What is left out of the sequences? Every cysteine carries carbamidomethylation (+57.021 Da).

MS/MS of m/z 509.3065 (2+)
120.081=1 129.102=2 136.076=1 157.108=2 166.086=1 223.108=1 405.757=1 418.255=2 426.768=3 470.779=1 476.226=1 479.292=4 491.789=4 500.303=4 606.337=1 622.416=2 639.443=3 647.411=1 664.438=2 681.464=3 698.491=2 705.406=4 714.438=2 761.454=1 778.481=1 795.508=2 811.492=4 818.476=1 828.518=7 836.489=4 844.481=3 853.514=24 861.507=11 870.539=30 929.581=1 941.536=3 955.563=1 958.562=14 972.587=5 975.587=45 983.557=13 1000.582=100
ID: RRVIRNGF (90%)
Chemical formula: C44H76N18O10
Monoisotopic mass: 1016.5992 Da
Error: -0.7 ppm
Share of listed intensity explained: 13%
Bond coverage: 6 of 7
Protein's organism: Caenorhabditis elegans
Residues the ladder does not order: I4-R5
Assignments: 120.081 imm F; 166.086 y1+; 223.108 y2+; 418.255 b7-NH3++; 426.768 b7++; 476.226 y4-NH3+; 500.303 p-H2O++; 606.337 y5+; 664.438 b5-NH3+; 681.464 b5+; 705.406 y6+; 778.481 b6-NH3+; 795.508 b6+; 844.481 y7-NH3+; 861.507 y7+

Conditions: The biological material was derived from Caenorhabditis elegans. Sample conditions: strain: syp-4::ha(ie29); gfp::cosa-1(meIs8); genotype: HA-tagged SYP-4, GFP-tagged COSA-1; material: meiotic nuclei from germline; time: young adult (48 hours after L1); medium: peptone-enriched nematode growth medium with E. coli OP50; treatment: bait: anti-HA antibody (SYP-4::HA); extract: anti-HA immunoprecipitation, in-gel digestion. Proteolysis: chymotrypsin.